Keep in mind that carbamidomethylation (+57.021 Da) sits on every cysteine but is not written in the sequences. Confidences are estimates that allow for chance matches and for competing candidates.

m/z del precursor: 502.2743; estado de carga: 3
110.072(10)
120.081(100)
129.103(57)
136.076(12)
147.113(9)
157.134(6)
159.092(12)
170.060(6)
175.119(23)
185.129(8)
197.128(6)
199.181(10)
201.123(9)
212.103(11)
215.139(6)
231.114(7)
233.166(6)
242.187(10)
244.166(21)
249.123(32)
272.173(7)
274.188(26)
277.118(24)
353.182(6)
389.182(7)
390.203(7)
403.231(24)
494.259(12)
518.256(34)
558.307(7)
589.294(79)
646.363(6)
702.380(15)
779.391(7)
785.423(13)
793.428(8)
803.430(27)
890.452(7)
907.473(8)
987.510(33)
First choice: FQ[+0.9840]LKPSTIADEVR 98%
Formula: C67H109N17O22; Theoretical neutral mass: 1503.7933 Da; Explained intensity: 70%; Backbone bonds with an ion: 11 of 12; Precursor neutral mass: 1503.801 Da; Residues the ladder does not order: F1-Q2
Peak assignments:
y_1 175.12
y_2 274.19
y_3 403.23
y_4 518.26
y_5 589.29
y_8 890.45
y_9 987.51
y_9^2+ 494.26
y_10^2+ 558.31
b_2 277.12
b_3 390.20
b_6 702.38
b_7 803.43
b_7-18 785.42
a_2 249.12
internal-IA-28 157.13
internal-IA 185.13
internal-TI-18 197.13
internal-TI 215.14
internal-LK 242.19
immonium F 120.08

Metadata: Digest: trypsin. Mass spectrometer Q Exactive, fragmentation HCD.